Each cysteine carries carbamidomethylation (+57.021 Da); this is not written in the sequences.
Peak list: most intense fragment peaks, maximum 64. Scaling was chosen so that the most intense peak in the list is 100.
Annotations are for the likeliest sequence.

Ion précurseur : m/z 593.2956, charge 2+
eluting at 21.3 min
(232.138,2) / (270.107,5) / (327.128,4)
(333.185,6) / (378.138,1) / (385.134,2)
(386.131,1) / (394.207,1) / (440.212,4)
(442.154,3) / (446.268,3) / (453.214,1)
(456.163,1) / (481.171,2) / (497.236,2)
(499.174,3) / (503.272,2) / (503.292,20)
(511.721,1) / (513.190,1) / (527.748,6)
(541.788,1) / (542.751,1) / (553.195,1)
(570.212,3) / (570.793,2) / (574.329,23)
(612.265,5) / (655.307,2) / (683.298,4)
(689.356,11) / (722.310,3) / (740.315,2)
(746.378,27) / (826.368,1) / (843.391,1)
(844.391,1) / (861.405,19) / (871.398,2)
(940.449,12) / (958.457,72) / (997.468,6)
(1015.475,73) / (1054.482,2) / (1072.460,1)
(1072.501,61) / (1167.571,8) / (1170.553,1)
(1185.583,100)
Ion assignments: 232.14 y2, 270.11 int. GPD, 327.13 int. GGPD, 333.19 y3, 385.13 int. PDGD, 440.21 b5, 446.27 y4, 497.24 b6, 503.29 y5, 513.19 int. PDGDAG, 527.75 y12-H2O++, 574.33 y6, 612.27 b7, 655.31 a8, 683.30 b8, 689.36 y7, 722.31 b9-H2O, 740.32 b9, 746.38 y8, 843.39 y9-H2O, 844.39 y9-H2O 13C, 861.41 y9, 940.45 y10-H2O, 958.46 y10, 997.47 y11-H2O, 1015.48 y11, 1054.48 y12-H2O, 1072.50 y12, 1185.58 prec
Leading candidate: IGGPDGDAGLTGR
Match probability: 99%
Chemical formula: C48H80N16O19
Mass error: -1.6 ppm
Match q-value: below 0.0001
Protein: Methionine adenosyltransferase (metK, A0A0H3C5U2)
Protein positions: 253-265
Peptide ends: one end was not made by the enzyme

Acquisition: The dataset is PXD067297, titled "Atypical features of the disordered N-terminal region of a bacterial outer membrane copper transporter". Source species: Caulobacter vibrioides NA1000. Conditions of this sample: strain: NA1000; medium: PYE. The peptides result from digestion with trypsin. The data come from timsTOF Pro.